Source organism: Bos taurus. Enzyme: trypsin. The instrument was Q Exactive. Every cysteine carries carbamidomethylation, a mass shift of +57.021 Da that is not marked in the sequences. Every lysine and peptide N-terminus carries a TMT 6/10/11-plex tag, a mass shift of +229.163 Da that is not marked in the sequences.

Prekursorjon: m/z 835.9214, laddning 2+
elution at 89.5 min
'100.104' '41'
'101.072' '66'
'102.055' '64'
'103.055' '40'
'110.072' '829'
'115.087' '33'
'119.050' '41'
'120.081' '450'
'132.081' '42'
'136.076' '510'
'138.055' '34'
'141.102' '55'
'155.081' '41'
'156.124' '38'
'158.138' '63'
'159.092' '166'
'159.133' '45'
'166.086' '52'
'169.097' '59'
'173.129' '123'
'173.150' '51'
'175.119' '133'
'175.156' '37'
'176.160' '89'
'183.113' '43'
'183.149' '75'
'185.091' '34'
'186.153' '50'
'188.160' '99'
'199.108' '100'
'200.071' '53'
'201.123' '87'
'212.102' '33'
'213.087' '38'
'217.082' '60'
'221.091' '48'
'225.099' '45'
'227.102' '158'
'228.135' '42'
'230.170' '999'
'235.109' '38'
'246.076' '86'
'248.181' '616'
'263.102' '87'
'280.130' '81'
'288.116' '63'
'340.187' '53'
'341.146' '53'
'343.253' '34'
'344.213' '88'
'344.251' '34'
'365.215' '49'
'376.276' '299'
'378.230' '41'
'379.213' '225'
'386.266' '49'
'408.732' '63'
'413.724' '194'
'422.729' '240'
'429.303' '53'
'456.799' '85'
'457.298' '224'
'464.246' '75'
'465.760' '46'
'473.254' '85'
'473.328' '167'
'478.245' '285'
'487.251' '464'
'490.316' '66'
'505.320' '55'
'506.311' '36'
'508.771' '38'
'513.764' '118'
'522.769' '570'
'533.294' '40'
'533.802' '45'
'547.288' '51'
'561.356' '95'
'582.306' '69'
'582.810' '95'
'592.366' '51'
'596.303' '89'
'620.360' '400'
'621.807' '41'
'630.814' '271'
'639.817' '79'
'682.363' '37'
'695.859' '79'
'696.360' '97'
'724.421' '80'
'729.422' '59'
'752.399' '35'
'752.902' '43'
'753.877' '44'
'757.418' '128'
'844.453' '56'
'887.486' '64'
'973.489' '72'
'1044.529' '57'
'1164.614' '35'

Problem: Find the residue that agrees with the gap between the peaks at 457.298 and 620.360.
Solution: Between the peaks lies a gap of 163.062, matching tyrosine (Y), for which the residue mass is 163.063.

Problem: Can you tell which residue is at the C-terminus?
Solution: F, phenylalanine.

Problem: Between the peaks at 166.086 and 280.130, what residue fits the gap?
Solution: The residue mass of asparagine (N) is 114.043, which matches the gap of 114.044.

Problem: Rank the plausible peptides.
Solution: NLYHSEAFSINF (high)

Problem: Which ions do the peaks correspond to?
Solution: imm. E (102.055); imm. H (110.072); imm. F (120.081); imm. Y (136.076); y_1 (166.086); int. SI-CO (173.129); int. SI-H2O (183.113); int. SI (201.123); int. SE (217.082); int. HS (225.099); int. IN (228.135); whole tag (230.170); int. FS (235.109); y_2-NH3 (263.102); y_2 (280.130); b_1 (344.213); a_2 (429.303); b_2 (457.298); b_6-H2O++ (478.245); b_6++ (487.251); b_7-H2O++ (513.764); b_7++ (522.769); a_3 (592.366); b_8++ (596.303); b_3 (620.360); b_9-H2O++ (630.814); b_9++ (639.817); b_10++ (696.360); a_4 (729.422); b_4 (757.418); b_5 (844.453); b_6 (973.489); b_7 (1044.529)